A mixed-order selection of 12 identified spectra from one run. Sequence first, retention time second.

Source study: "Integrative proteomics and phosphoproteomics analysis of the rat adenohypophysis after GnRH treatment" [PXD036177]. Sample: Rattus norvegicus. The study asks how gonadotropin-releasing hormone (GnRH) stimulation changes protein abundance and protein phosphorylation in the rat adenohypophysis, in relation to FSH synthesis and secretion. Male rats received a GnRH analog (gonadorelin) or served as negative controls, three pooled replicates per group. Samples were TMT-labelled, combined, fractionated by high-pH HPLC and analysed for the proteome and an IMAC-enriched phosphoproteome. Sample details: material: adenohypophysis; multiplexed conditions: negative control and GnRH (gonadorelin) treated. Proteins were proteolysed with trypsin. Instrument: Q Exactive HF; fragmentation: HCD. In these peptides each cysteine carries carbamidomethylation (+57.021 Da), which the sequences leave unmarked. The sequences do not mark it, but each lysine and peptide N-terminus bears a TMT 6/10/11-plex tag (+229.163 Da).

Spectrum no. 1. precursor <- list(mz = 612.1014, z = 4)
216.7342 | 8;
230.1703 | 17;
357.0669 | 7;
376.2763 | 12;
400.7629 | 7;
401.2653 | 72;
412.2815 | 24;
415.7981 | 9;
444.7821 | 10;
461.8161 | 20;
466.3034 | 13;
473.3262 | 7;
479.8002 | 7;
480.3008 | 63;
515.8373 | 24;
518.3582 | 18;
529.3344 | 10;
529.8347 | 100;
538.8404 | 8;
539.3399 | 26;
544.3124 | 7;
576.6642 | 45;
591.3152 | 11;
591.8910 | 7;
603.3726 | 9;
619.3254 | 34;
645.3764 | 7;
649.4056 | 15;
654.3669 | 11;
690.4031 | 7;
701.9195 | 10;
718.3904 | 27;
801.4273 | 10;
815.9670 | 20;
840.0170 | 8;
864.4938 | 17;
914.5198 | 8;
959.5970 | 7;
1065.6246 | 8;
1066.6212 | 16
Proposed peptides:
- SSSQVPPMLQDTDKPK | 0.90
Interpreted peaks:
216.7342 | 8 ?;
230.1703 | 17 cleaved tag;
357.0669 | 7 ?;
376.2763 | 12 y1;
400.7629 | 7 ?;
401.2653 | 72 ?;
412.2815 | 24 ?;
415.7981 | 9 y3 2+;
444.7821 | 10 ?;
461.8161 | 20 ?;
466.3034 | 13 ?;
473.3262 | 7 y2;
479.8002 | 7 ?;
480.3008 | 63 ?;
515.8373 | 24 ?;
518.3582 | 18 ?;
529.3344 | 10 ?;
529.8347 | 100 ?;
538.8404 | 8 ?;
539.3399 | 26 ?;
544.3124 | 7 y10 3+;
576.6642 | 45 y11 3+;
591.3152 | 11 ?;
591.8910 | 7 ?;
603.3726 | 9 ?;
619.3254 | 34 b4;
645.3764 | 7 y7 2+;
649.4056 | 15 ?;
654.3669 | 11 ?;
690.4031 | 7 a5;
701.9195 | 10 y8 2+;
718.3904 | 27 b5;
801.4273 | 10 ?;
815.9670 | 20 y10 2+;
840.0170 | 8 ?;
864.4938 | 17 y11 2+;
914.5198 | 8 ?;
959.5970 | 7 ?;
1065.6246 | 8 ?;
1066.6212 | 16 ?
Elution time: 35.3 minutes

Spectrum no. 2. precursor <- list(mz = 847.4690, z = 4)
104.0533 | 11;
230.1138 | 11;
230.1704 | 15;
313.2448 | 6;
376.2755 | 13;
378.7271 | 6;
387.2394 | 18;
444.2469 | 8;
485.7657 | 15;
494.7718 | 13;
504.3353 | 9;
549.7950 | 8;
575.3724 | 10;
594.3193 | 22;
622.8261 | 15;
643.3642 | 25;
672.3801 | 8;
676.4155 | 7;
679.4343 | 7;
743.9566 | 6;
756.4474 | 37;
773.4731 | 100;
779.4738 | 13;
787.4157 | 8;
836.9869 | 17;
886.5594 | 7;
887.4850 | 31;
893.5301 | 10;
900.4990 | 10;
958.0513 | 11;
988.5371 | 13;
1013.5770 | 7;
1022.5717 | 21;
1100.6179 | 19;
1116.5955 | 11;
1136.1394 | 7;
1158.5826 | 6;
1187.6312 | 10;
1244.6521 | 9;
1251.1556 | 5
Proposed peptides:
- NIADLMTQAGVEELDAENKIPTAQK | 0.99
Interpreted peaks:
104.0533 | 11 imm M;
230.1138 | 11 int. TQ;
230.1704 | 15 cleaved tag;
313.2448 | 6 ?;
376.2755 | 13 y1;
378.7271 | 6 y5-NH3 2+;
387.2394 | 18 y5 2+;
444.2469 | 8 ?;
485.7657 | 15 ?;
494.7718 | 13 ?;
504.3353 | 9 y2;
549.7950 | 8 ?;
575.3724 | 10 y3;
594.3193 | 22 ?;
622.8261 | 15 ?;
643.3642 | 25 b4;
672.3801 | 8 ?;
676.4155 | 7 y4;
679.4343 | 7 y8 2+;
743.9566 | 6 y9 2+;
756.4474 | 37 b5;
773.4731 | 100 y5;
779.4738 | 13 y10 2+;
787.4157 | 8 ?;
836.9869 | 17 y11 2+;
886.5594 | 7 y6;
887.4850 | 31 b6;
893.5301 | 10 y12 2+;
900.4990 | 10 ?;
958.0513 | 11 y13 2+;
988.5371 | 13 b7;
1013.5770 | 7 ?;
1022.5717 | 21 y14 2+;
1100.6179 | 19 y16 2+;
1116.5955 | 11 b8;
1136.1394 | 7 y17 2+;
1158.5826 | 6 ?;
1187.6312 | 10 b9;
1244.6521 | 9 b10;
1251.1556 | 5 b19 2+
Elution time: 49.4 minutes

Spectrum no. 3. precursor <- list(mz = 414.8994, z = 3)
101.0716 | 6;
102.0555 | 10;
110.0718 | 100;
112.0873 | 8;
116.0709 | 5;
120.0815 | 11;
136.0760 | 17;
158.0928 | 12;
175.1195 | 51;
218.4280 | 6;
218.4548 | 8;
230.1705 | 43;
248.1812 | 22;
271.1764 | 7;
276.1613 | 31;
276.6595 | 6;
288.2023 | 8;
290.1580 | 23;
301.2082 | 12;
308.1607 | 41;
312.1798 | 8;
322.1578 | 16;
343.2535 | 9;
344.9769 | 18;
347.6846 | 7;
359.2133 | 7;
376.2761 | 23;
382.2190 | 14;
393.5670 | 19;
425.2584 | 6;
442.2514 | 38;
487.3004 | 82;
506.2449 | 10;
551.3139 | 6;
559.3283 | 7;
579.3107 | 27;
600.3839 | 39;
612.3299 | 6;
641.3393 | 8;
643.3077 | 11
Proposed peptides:
- M(+15.99)EHLAQLR | 0.95
Interpreted peaks:
101.0716 | 6 imm Q;
102.0555 | 10 imm E;
110.0718 | 100 imm H;
112.0873 | 8 imm R-NH3;
116.0709 | 5 ?;
120.0815 | 11 ?;
136.0760 | 17 ?;
158.0928 | 12 y1-NH3;
175.1195 | 51 y1;
218.4280 | 6 ?;
218.4548 | 8 ?;
230.1705 | 43 cleaved tag;
248.1812 | 22 ?;
271.1764 | 7 y2-NH3;
276.1613 | 31 ?;
276.6595 | 6 ?;
288.2023 | 8 y2;
290.1580 | 23 ?;
301.2082 | 12 ?;
308.1607 | 41 ?;
312.1798 | 8 ?;
322.1578 | 16 b3 2+;
343.2535 | 9 ?;
344.9769 | 18 ?;
347.6846 | 7 ?;
359.2133 | 7 ?;
376.2761 | 23 ?;
382.2190 | 14 ?;
393.5670 | 19 p-CH4SO 3+;
425.2584 | 6 ?;
442.2514 | 38 b2-CH4SO;
487.3004 | 82 y4;
506.2449 | 10 b2;
551.3139 | 6 ?;
559.3283 | 7 ?;
579.3107 | 27 b3-CH4SO;
600.3839 | 39 y5;
612.3299 | 6 ?;
641.3393 | 8 ?;
643.3077 | 11 b3
Elution time: 17.0 minutes

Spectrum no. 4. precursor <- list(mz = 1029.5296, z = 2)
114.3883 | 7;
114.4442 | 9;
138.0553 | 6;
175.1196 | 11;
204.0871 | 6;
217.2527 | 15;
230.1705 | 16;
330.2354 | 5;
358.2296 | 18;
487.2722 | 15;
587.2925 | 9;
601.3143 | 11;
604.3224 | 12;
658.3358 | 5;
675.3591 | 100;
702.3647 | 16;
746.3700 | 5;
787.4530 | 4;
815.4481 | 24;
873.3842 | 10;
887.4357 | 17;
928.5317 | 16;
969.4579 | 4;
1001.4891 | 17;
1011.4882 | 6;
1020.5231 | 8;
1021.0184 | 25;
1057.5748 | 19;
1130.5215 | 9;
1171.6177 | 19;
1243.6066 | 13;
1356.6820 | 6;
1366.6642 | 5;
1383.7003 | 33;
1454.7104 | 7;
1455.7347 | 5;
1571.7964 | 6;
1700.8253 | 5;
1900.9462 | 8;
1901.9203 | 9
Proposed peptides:
- QENTIIENPDAPQGFR | 0.99
Interpreted peaks:
114.3883 | 7 ?;
114.4442 | 9 ?;
138.0553 | 6 ?;
175.1196 | 11 y1;
204.0871 | 6 ?;
217.2527 | 15 ?;
230.1705 | 16 cleaved tag;
330.2354 | 5 a1;
358.2296 | 18 b1;
487.2722 | 15 b2;
587.2925 | 9 y5-NH3;
601.3143 | 11 b3;
604.3224 | 12 y5;
658.3358 | 5 y6-NH3;
675.3591 | 100 y6;
702.3647 | 16 b4;
746.3700 | 5 ?;
787.4530 | 4 a5;
815.4481 | 24 b5;
873.3842 | 10 ?;
887.4357 | 17 y8;
928.5317 | 16 b6;
969.4579 | 4 ?;
1001.4891 | 17 y9;
1011.4882 | 6 ?;
1020.5231 | 8 p-H2O 2+;
1021.0184 | 25 p-NH3 2+;
1057.5748 | 19 b7;
1130.5215 | 9 y10;
1171.6177 | 19 b8;
1243.6066 | 13 y11;
1356.6820 | 6 y12;
1366.6642 | 5 b10-NH3;
1383.7003 | 33 b10;
1454.7104 | 7 ?;
1455.7347 | 5 ?;
1571.7964 | 6 y14;
1700.8253 | 5 y15;
1900.9462 | 8 ?;
1901.9203 | 9 ?
Elution time: 34.8 minutes

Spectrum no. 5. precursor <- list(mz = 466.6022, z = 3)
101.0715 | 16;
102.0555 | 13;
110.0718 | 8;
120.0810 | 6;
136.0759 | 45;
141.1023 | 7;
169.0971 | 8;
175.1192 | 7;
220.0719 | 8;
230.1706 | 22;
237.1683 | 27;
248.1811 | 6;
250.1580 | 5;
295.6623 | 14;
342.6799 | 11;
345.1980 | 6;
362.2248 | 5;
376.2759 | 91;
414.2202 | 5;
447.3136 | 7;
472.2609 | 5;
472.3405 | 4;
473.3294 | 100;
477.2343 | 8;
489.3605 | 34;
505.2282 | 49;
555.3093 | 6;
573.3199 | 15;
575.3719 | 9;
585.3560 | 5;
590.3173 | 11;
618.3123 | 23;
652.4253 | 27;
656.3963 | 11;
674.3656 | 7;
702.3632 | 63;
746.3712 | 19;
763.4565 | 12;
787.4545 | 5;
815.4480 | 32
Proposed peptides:
- DCIQYIK | 0.99
Interpreted peaks:
101.0715 | 16 imm Q;
102.0555 | 13 ?;
110.0718 | 8 ?;
120.0810 | 6 ?;
136.0759 | 45 imm Y;
141.1023 | 7 ?;
169.0971 | 8 ?;
175.1192 | 7 ?;
220.0719 | 8 ?;
230.1706 | 22 cleaved tag;
237.1683 | 27 ?;
248.1811 | 6 ?;
250.1580 | 5 ?;
295.6623 | 14 ?;
342.6799 | 11 ?;
345.1980 | 6 b1;
362.2248 | 5 ?;
376.2759 | 91 y1;
414.2202 | 5 ?;
447.3136 | 7 ?;
472.2609 | 5 ?;
472.3405 | 4 ?;
473.3294 | 100 ?;
477.2343 | 8 a2;
489.3605 | 34 y2;
505.2282 | 49 b2;
555.3093 | 6 ?;
573.3199 | 15 ?;
575.3719 | 9 ?;
585.3560 | 5 ?;
590.3173 | 11 a3;
618.3123 | 23 b3;
652.4253 | 27 y3;
656.3963 | 11 ?;
674.3656 | 7 ?;
702.3632 | 63 ?;
746.3712 | 19 b4;
763.4565 | 12 y4-NH3;
787.4545 | 5 ?;
815.4480 | 32 ?
Elution time: 33.9 minutes

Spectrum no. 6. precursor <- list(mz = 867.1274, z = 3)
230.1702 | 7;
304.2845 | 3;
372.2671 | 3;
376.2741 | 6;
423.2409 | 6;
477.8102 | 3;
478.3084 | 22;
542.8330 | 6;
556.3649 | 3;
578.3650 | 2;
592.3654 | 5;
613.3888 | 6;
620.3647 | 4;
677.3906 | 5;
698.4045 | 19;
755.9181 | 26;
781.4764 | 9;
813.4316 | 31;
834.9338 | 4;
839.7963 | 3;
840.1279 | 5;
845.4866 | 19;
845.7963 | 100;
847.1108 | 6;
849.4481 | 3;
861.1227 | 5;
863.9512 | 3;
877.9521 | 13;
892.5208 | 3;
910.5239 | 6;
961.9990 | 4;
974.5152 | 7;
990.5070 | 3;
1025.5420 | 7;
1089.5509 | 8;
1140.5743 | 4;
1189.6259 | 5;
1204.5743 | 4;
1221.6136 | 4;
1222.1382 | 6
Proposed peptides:
- KRPDEVPDDDEPAGPM(+15.99)K | 0.99
Interpreted peaks:
230.1702 | 7 cleaved tag;
304.2845 | 3 ?;
372.2671 | 3 b2 2+;
376.2741 | 6 y1;
423.2409 | 6 y6 2+;
477.8102 | 3 ?;
478.3084 | 22 b4 2+;
542.8330 | 6 b5 2+;
556.3649 | 3 y3-CH4SO;
578.3650 | 2 ?;
592.3654 | 5 b6 2+;
613.3888 | 6 y4-CH4SO;
620.3647 | 4 y3;
677.3906 | 5 y4;
698.4045 | 19 b8 2+;
755.9181 | 26 b9 2+;
781.4764 | 9 y6-CH4SO;
813.4316 | 31 b10 2+;
834.9338 | 4 ?;
839.7963 | 3 ?;
840.1279 | 5 ?;
845.4866 | 19 y6;
845.7963 | 100 p-CH4SO 3+;
847.1108 | 6 ?;
849.4481 | 3 ?;
861.1227 | 5 p-H2O 3+;
863.9512 | 3 ?;
877.9521 | 13 b11 2+;
892.5208 | 3 ?;
910.5239 | 6 y7-CH4SO;
961.9990 | 4 b13 2+;
974.5152 | 7 y7;
990.5070 | 3 b14 2+;
1025.5420 | 7 y8-CH4SO;
1089.5509 | 8 y8;
1140.5743 | 4 y9-CH4SO;
1189.6259 | 5 ?;
1204.5743 | 4 y9;
1221.6136 | 4 ?;
1222.1382 | 6 ?
Elution time: 21.0 minutes

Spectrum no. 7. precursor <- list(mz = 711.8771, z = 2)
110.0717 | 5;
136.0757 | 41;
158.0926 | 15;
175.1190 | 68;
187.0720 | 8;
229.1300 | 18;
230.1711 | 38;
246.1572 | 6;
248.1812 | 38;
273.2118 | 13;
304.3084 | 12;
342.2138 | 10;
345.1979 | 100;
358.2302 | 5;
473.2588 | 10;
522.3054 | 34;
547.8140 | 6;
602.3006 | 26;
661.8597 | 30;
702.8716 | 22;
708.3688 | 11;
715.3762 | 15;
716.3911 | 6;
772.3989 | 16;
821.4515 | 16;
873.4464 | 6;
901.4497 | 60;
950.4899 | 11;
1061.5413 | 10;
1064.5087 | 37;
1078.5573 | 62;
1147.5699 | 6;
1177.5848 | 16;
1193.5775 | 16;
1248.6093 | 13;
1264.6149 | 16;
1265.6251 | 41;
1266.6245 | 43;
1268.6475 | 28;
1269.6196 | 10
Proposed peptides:
- DQELGEYLAR | 0.99
Interpreted peaks:
110.0717 | 5 ?;
136.0757 | 41 imm Y;
158.0926 | 15 y1-NH3;
175.1190 | 68 y1;
187.0720 | 8 int. GE;
229.1300 | 18 y2-NH3;
230.1711 | 38 cleaved tag;
246.1572 | 6 y2;
248.1812 | 38 ?;
273.2118 | 13 ?;
304.3084 | 12 ?;
342.2138 | 10 y3-NH3;
345.1979 | 100 b1;
358.2302 | 5 ?;
473.2588 | 10 b2;
522.3054 | 34 y4;
547.8140 | 6 ?;
602.3006 | 26 b3;
661.8597 | 30 ?;
702.8716 | 22 p-H2O 2+;
708.3688 | 11 y6;
715.3762 | 15 b4;
716.3911 | 6 ?;
772.3989 | 16 b5;
821.4515 | 16 y7;
873.4464 | 6 a6;
901.4497 | 60 b6;
950.4899 | 11 y8;
1061.5413 | 10 y9-NH3;
1064.5087 | 37 b7;
1078.5573 | 62 y9;
1147.5699 | 6 ?;
1177.5848 | 16 b8;
1193.5775 | 16 ?;
1248.6093 | 13 ?;
1264.6149 | 16 ?;
1265.6251 | 41 ?;
1266.6245 | 43 ?;
1268.6475 | 28 ?;
1269.6196 | 10 ?
Elution time: 35.8 minutes

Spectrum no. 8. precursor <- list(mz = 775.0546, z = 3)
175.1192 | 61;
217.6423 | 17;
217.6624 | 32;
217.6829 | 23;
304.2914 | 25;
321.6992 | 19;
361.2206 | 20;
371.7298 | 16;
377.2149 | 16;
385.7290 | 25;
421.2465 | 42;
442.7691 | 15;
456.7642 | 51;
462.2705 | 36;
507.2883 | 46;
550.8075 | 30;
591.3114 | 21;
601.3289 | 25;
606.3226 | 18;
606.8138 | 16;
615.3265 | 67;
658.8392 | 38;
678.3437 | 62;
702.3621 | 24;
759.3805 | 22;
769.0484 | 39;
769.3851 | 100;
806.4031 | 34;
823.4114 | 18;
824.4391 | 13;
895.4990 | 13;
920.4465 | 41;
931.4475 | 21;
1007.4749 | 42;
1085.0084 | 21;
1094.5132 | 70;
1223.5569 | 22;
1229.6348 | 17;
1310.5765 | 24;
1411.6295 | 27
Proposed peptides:
- RQQQAATSESSNQSETSVR | 0.99
Interpreted peaks:
175.1192 | 61 y1;
217.6423 | 17 ?;
217.6624 | 32 ?;
217.6829 | 23 ?;
304.2914 | 25 ?;
321.6992 | 19 b3 2+;
361.2206 | 20 y3;
371.7298 | 16 ?;
377.2149 | 16 b4-NH3 2+;
385.7290 | 25 b4 2+;
421.2465 | 42 b5 2+;
442.7691 | 15 ?;
456.7642 | 51 b6 2+;
462.2705 | 36 y4;
507.2883 | 46 b7 2+;
550.8075 | 30 b8 2+;
591.3114 | 21 y5;
601.3289 | 25 ?;
606.3226 | 18 b9-H2O 2+;
606.8138 | 16 b9-NH3 2+;
615.3265 | 67 b9 2+;
658.8392 | 38 b10 2+;
678.3437 | 62 y6;
702.3621 | 24 b11 2+;
759.3805 | 22 b12 2+;
769.0484 | 39 p-H2O 3+;
769.3851 | 100 p-NH3 3+;
806.4031 | 34 y7;
823.4114 | 18 b13 2+;
824.4391 | 13 ?;
895.4990 | 13 b6-NH3;
920.4465 | 41 y8;
931.4475 | 21 b15 2+;
1007.4749 | 42 y9;
1085.0084 | 21 ?;
1094.5132 | 70 y10;
1223.5569 | 22 y11;
1229.6348 | 17 b9;
1310.5765 | 24 y12;
1411.6295 | 27 y13
Elution time: 7.8 minutes

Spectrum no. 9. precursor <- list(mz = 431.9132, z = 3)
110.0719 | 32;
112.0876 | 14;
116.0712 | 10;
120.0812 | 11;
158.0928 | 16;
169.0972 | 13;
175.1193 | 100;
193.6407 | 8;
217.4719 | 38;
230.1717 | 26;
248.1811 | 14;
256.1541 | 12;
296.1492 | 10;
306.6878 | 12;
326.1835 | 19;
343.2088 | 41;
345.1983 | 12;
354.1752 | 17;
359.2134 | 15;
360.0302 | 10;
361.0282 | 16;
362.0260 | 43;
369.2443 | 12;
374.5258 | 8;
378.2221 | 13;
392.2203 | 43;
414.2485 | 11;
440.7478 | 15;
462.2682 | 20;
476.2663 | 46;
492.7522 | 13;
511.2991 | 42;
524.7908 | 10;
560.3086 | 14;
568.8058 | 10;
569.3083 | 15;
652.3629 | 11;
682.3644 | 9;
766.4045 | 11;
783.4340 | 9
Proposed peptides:
- RPEGNPAPAR | 0.99
Interpreted peaks:
110.0719 | 32 ?;
112.0876 | 14 imm R-NH3;
116.0712 | 10 ?;
120.0812 | 11 ?;
158.0928 | 16 y1-NH3;
169.0972 | 13 int. PA;
175.1193 | 100 y1;
193.6407 | 8 b1 2+;
217.4719 | 38 ?;
230.1717 | 26 cleaved tag;
248.1811 | 14 ?;
256.1541 | 12 y5 2+;
296.1492 | 10 ?;
306.6878 | 12 b3 2+;
326.1835 | 19 y3-NH3;
343.2088 | 41 y3;
345.1983 | 12 ?;
354.1752 | 17 ?;
359.2134 | 15 ?;
360.0302 | 10 ?;
361.0282 | 16 ?;
362.0260 | 43 ?;
369.2443 | 12 ?;
374.5258 | 8 ?;
378.2221 | 13 ?;
392.2203 | 43 b5 2+;
414.2485 | 11 y4;
440.7478 | 15 b6 2+;
462.2682 | 20 ?;
476.2663 | 46 b7 2+;
492.7522 | 13 ?;
511.2991 | 42 y5;
524.7908 | 10 b8 2+;
560.3086 | 14 b9 2+;
568.8058 | 10 ?;
569.3083 | 15 ?;
652.3629 | 11 b4-NH3;
682.3644 | 9 y7;
766.4045 | 11 b5-NH3;
783.4340 | 9 b5
Elution time: 7.8 minutes

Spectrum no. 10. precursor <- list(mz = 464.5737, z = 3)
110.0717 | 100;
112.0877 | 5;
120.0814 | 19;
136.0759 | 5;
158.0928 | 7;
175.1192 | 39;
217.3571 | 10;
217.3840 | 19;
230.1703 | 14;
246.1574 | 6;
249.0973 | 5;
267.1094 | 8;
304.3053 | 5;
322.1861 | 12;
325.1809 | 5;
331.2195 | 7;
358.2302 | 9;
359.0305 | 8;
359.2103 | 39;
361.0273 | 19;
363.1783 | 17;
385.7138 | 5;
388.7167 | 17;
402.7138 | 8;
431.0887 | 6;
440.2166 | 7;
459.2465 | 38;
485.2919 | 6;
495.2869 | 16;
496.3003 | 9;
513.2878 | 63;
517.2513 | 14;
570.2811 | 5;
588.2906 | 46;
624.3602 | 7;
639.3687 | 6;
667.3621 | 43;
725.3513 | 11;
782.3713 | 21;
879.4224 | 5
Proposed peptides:
- EPGPGHEHFR | 0.99
Interpreted peaks:
110.0717 | 100 imm H;
112.0877 | 5 imm R-NH3;
120.0814 | 19 imm F;
136.0759 | 5 ?;
158.0928 | 7 y1-NH3;
175.1192 | 39 y1;
217.3571 | 10 ?;
217.3840 | 19 ?;
230.1703 | 14 cleaved tag;
246.1574 | 6 ?;
249.0973 | 5 int. HE-H2O;
267.1094 | 8 int. HE;
304.3053 | 5 ?;
322.1861 | 12 y2;
325.1809 | 5 ?;
331.2195 | 7 a1;
358.2302 | 9 ?;
359.0305 | 8 ?;
359.2103 | 39 b1;
361.0273 | 19 ?;
363.1783 | 17 y5 2+;
385.7138 | 5 ?;
388.7167 | 17 ?;
402.7138 | 8 b6 2+;
431.0887 | 6 ?;
440.2166 | 7 y7 2+;
459.2465 | 38 y3;
485.2919 | 6 a3;
495.2869 | 16 ?;
496.3003 | 9 ?;
513.2878 | 63 b3;
517.2513 | 14 y9 2+;
570.2811 | 5 y4-H2O;
588.2906 | 46 y4;
624.3602 | 7 ?;
639.3687 | 6 a5;
667.3621 | 43 b5;
725.3513 | 11 y5;
782.3713 | 21 y6;
879.4224 | 5 y7
Elution time: 9.9 minutes

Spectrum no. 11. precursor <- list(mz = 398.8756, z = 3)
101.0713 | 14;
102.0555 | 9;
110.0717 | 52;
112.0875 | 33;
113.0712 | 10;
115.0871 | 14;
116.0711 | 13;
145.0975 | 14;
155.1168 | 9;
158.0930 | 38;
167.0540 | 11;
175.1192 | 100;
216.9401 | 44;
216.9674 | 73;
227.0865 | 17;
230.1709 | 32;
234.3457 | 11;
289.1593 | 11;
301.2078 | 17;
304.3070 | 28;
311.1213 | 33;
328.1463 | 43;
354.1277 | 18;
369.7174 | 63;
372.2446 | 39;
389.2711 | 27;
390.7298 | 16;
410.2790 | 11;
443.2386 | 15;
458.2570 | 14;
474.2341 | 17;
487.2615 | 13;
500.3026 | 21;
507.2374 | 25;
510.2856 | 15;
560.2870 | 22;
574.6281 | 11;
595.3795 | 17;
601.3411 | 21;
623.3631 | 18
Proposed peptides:
- AAQSTAM(+15.99)NR | 0.99
Interpreted peaks:
101.0713 | 14 imm Q;
102.0555 | 9 ?;
110.0717 | 52 ?;
112.0875 | 33 imm R-NH3;
113.0712 | 10 ?;
115.0871 | 14 ?;
116.0711 | 13 ?;
145.0975 | 14 ?;
155.1168 | 9 ?;
158.0930 | 38 y1-NH3;
167.0540 | 11 ?;
175.1192 | 100 y1;
216.9401 | 44 ?;
216.9674 | 73 ?;
227.0865 | 17 ?;
230.1709 | 32 cleaved tag;
234.3457 | 11 ?;
289.1593 | 11 y2;
301.2078 | 17 b1;
304.3070 | 28 ?;
311.1213 | 33 ?;
328.1463 | 43 ?;
354.1277 | 18 ?;
369.7174 | 63 ?;
372.2446 | 39 b2;
389.2711 | 27 ?;
390.7298 | 16 ?;
410.2790 | 11 ?;
443.2386 | 15 y4-CH4SO;
458.2570 | 14 ?;
474.2341 | 17 ?;
487.2615 | 13 ?;
500.3026 | 21 b3;
507.2374 | 25 y4;
510.2856 | 15 ?;
560.2870 | 22 ?;
574.6281 | 11 ?;
595.3795 | 17 ?;
601.3411 | 21 ?;
623.3631 | 18 ?
Elution time: 6.1 minutes

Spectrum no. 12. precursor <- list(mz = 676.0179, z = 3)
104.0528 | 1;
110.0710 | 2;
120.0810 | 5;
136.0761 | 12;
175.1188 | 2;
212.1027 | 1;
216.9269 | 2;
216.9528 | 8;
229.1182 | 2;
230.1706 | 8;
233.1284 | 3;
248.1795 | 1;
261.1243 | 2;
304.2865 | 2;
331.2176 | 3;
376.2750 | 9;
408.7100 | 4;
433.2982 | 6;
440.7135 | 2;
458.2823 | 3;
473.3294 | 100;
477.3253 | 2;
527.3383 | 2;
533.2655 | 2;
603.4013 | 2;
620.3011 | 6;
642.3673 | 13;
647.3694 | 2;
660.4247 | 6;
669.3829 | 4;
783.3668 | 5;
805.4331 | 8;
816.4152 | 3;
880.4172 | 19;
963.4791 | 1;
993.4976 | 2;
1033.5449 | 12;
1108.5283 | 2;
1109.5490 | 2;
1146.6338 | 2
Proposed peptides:
- TPVDYIDLPYSSSPSR | 0.99
Interpreted peaks:
104.0528 | 1 ?;
110.0710 | 2 ?;
120.0810 | 5 ?;
136.0761 | 12 imm Y;
175.1188 | 2 y1;
212.1027 | 1 ?;
216.9269 | 2 ?;
216.9528 | 8 ?;
229.1182 | 2 ?;
230.1706 | 8 cleaved tag;
233.1284 | 3 ?;
248.1795 | 1 ?;
261.1243 | 2 ?;
304.2865 | 2 ?;
331.2176 | 3 b1;
376.2750 | 9 ?;
408.7100 | 4 ?;
433.2982 | 6 ?;
440.7135 | 2 y8 2+;
458.2823 | 3 ?;
473.3294 | 100 ?;
477.3253 | 2 ?;
527.3383 | 2 b3;
533.2655 | 2 y5;
603.4013 | 2 ?;
620.3011 | 6 y6;
642.3673 | 13 b4;
647.3694 | 2 ?;
660.4247 | 6 ?;
669.3829 | 4 ?;
783.3668 | 5 y7;
805.4331 | 8 b5;
816.4152 | 3 ?;
880.4172 | 19 y8;
963.4791 | 1 ?;
993.4976 | 2 y9;
1033.5449 | 12 b7;
1108.5283 | 2 y10;
1109.5490 | 2 ?;
1146.6338 | 2 b8
Elution time: 46.0 minutes